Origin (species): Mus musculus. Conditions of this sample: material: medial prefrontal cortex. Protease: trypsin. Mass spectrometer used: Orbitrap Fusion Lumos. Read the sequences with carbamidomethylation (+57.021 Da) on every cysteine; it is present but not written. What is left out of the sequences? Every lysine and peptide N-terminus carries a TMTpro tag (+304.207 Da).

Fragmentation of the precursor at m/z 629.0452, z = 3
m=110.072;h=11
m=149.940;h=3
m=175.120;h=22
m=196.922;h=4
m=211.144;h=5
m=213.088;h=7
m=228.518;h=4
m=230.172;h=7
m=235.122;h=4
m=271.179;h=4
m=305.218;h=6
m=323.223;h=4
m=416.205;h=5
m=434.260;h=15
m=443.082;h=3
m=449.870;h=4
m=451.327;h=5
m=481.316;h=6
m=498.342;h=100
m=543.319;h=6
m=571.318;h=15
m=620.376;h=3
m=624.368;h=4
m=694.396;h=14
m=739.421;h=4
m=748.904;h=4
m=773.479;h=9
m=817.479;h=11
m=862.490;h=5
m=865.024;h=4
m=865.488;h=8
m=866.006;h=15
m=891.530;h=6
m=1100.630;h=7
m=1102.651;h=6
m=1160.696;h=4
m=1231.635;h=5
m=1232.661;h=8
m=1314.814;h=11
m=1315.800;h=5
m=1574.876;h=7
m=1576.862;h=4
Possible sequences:
1) EHPATKDPLLR - 90%
Formula: C72[13C]14H143N19[15N]4O23
Theoretical neutral mass: 1884.1078 Da
Mass error: +3.1 ppm
Explained intensity: 62%
Bond coverage: 4 of 10
Protein match: Protein tweety homolog 3 (Ttyh3, Q6P5F7)
Residues: 335-345
Taxon: Mus musculus
Precursor neutral mass: 1884.114 Da
Peak identities: 110.072 is imm H, 175.120 is y1, 211.144 is int(PL), 213.088 is int(DP), 235.122 is int(HP), 271.179 is y2-NH3, 305.218 is tag ion, 434.260 is b1, 481.316 is y4-NH3, 498.342 is y4, 543.319 is a2, 571.318 is b2, 694.396 is b7^2, 817.479 is int(PATKD), 1314.814 is y9